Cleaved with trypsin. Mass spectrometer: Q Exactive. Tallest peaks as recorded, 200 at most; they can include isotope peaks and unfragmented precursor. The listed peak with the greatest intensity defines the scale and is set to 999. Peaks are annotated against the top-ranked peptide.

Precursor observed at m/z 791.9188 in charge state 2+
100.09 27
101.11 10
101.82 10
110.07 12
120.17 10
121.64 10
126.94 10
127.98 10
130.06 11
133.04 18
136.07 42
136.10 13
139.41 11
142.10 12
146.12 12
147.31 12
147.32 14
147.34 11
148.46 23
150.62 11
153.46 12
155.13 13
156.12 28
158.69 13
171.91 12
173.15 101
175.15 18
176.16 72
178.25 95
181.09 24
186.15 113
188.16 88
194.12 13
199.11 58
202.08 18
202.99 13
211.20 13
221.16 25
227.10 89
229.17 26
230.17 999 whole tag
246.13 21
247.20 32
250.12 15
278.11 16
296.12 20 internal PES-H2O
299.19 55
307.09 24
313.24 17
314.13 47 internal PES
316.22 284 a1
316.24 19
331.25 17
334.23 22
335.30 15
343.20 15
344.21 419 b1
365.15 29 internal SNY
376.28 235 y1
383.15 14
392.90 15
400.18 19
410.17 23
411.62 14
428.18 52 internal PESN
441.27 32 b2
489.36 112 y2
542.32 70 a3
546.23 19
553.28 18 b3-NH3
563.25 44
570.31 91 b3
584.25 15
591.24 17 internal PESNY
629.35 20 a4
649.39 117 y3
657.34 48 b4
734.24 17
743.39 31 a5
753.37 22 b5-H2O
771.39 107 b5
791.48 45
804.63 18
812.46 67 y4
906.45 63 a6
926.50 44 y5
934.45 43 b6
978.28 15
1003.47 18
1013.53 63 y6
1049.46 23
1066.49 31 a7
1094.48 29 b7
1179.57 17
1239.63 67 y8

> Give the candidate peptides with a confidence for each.
[TMT6plex]-NPESNYC[Carbamidomethyl]LK[TMT6plex]
Confidence in the match: 0.99

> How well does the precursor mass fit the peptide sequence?
m/z calculated: 791.9186. Resulting error: +0.2 ppm.

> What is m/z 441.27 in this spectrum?
The peak at m/z 441.27 is b2: the first 2 residues (NP), charge 1+.

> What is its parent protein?
Alcohol dehydrogenase 1A (ADH1A, P07327), residues 106 to 114 (shared; other genes: 2).

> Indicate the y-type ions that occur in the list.
y1, y2, y3, y4, y5, y6 and y8.